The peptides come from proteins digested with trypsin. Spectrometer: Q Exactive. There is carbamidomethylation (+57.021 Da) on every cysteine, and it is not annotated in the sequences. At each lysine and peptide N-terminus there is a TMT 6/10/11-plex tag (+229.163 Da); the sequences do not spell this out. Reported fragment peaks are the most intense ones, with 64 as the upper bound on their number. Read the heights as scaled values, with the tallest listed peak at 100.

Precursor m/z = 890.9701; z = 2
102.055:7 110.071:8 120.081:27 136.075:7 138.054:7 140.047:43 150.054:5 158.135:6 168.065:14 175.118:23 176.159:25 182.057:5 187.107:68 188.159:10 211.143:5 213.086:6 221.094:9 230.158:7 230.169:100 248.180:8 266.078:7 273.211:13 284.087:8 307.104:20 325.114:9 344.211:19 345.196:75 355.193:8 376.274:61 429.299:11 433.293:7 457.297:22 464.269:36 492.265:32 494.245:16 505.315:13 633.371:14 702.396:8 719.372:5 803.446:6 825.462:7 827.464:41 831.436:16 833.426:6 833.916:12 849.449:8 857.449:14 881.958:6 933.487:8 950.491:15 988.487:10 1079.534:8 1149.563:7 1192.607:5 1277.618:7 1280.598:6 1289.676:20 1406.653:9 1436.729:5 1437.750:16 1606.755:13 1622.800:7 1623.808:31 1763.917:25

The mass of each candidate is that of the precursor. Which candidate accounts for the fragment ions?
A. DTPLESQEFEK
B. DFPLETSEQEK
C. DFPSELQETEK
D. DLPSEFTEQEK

DFPLETSEQEK (B).

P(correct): 99%
Fragment assignments: 102.055: E immonium | 120.081: F immonium | 230.169: whole tag | 345.196: b1 | 376.274: y1 | 464.269: a2 | 492.265: b2 | 505.315: y2 | 633.371: y3 | 702.396: b4 | 803.446: a5 | 831.436: b5 | 849.449: y5 | 881.958: precursor-H2O²⁺ | 933.487: y6-NH3 | 950.491: y6 | 1079.534: y7 | 1192.607: y8 | 1289.676: y9 | 1436.729: y10